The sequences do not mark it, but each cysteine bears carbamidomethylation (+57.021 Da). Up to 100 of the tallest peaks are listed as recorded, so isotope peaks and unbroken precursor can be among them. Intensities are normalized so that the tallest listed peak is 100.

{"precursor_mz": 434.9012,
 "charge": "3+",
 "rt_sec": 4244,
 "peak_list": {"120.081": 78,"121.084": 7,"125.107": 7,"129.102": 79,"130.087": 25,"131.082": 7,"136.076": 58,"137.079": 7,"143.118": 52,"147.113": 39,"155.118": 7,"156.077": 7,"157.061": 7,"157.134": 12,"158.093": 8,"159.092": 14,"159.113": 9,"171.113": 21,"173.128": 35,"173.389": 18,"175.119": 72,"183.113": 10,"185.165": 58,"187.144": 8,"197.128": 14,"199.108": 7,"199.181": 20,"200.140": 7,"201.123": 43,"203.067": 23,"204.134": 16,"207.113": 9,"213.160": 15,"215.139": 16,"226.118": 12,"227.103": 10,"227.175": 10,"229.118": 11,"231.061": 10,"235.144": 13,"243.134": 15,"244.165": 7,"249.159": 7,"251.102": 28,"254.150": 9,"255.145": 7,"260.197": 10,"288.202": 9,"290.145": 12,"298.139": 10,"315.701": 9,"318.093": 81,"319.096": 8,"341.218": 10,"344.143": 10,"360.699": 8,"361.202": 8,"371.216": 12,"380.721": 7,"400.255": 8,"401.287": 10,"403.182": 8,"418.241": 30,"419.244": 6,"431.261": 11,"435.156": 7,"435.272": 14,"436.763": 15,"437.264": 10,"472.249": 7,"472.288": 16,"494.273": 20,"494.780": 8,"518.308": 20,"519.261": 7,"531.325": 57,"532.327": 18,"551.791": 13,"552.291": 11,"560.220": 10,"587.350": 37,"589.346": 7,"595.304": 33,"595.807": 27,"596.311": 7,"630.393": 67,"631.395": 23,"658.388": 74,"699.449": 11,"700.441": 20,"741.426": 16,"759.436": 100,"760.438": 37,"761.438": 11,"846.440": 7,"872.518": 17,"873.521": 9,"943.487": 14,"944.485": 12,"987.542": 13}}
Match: LSDDIEVLKDR (confidence 0.99)
PTMs: none; Formula: C55H95N15O21; Error: -0.7 ppm; Share of listed intensity explained: 43%; Backbone bonds with an ion: 10 of 10; Precursor neutral mass: 1301.682 Da; Order taken from the database: none
Peak identities:
* 759.44 = y6
* 318.09 = int. SDD
* 175.12 = y1
* 630.39 = y5
* 531.33 = y4
* 201.12 = b2
* 760.44 = y6+i
* 173.13 = a2
* 595.30 = y10(2+)
* 418.24 = y3
* 595.81 = y10(2+)+i
* 631.40 = y5+i
* 494.27 = y8(2+)
* 532.33 = y4+i
* 872.52 = y7
* 741.43 = y6-H2O
* 436.76 = y7(2+)
* 987.54 = y8
* 551.79 = y9(2+)
* 371.22 = y6-H2O(2+)
* 290.15 = y2
* 761.44 = y6+2i
* 552.29 = y9(2+)+i
* 298.14 = b3-H2O
* 183.11 = b2-H2O
* 344.14 = int. DDI
* 437.26 = y7(2+)+i
* 315.70 = y5(2+)
* 873.52 = y7+i
* 494.78 = y8(2+)+i
* 319.10 = int. SDD+i
* 158.09 = y1-NH3
* 596.31 = y10(2+)+2i
* 419.24 = y3+i

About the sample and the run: Sample conditions: organism: human gut microbiota; material: fecal microbes (stool). The digesting enzyme was trypsin. Note that the data were acquired on Orbitrap Fusion with HCD fragmentation.